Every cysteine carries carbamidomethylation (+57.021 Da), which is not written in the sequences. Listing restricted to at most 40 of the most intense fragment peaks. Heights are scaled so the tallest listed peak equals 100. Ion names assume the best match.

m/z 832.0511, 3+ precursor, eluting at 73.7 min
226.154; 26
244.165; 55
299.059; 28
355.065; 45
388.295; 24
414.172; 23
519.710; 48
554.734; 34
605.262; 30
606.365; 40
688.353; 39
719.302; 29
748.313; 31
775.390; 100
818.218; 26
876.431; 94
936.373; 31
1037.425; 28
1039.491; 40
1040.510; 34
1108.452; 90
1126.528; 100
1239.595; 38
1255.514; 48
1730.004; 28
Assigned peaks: {"y2-18": 226.15, "y2": 244.17, "b10^2": 554.73, "y7": 688.35, "b13-18^2": 719.30, "y8": 775.39, "y9": 876.43, "b9": 1037.43, "y10": 1039.49, "b10": 1108.45, "y11": 1126.53, "y12": 1239.60, "b11": 1255.51}
Best match: TADTTREDM[Oxidation]AFLSYTSGTTGQPK, fairly high, 90%
Modified residues: oxidation on M9
Chemical formula: C104H164N28O41S
Monoisotopic mass: 2493.1329 Da
Share of listed intensity explained: 65%
Bond coverage: 9 of 22
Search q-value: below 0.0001
Protein match: Acyl-coenzyme A synthetase (BATR1942_12515, A0ABM5LZX6)
Protein positions: 164-186
Precursor neutral mass: 2493.131 Da
Order taken from the database: T1-M9, G17-Q21, P22-K23

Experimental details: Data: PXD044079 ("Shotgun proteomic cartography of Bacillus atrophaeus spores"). Organism of origin: Bacillus atrophaeus ATCC 9372. Peptides were generated by digestion with trypsin. Recorded on Q Exactive HF.